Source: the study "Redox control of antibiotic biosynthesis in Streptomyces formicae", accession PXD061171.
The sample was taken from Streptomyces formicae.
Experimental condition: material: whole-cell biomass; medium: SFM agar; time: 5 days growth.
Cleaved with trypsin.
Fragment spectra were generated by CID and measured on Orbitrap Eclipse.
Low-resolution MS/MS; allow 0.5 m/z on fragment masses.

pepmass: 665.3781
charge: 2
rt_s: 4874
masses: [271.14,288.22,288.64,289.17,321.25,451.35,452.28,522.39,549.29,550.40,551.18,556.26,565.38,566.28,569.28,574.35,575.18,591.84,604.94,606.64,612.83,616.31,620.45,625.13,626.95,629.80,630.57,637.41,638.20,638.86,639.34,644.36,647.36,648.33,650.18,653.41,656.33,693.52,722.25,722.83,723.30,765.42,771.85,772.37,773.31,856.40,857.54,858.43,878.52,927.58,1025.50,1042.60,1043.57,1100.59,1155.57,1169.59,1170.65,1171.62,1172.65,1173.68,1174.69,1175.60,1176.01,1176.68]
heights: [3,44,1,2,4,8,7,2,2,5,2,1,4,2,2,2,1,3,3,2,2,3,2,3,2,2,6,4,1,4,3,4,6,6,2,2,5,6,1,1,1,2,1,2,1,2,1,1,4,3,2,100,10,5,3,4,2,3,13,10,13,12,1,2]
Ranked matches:
1. [+304.2071]-FLQYADLR | high, 99%
Theoretical neutral mass: 1328.7413 Da; Mass error: +0.2 ppm; Matched intensity: 53%; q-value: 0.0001; Protein: microbial collagenase (KY5_7845, A0A291QN14); Observed mass: 1328.742 Da; Stretches of unproven order: Y4-A5
Matched peaks:
- y2-17, 271.14
- y2, 288.22
- b1, 452.28
- b2, 565.38
- b2 isotope, 566.28
- y5, 637.41
- b3, 693.52
- y6, 765.42
- y7, 878.52
- b5, 927.58
- b6-17, 1025.50
- b6, 1042.60
- b6 isotope, 1043.57
- b7, 1155.57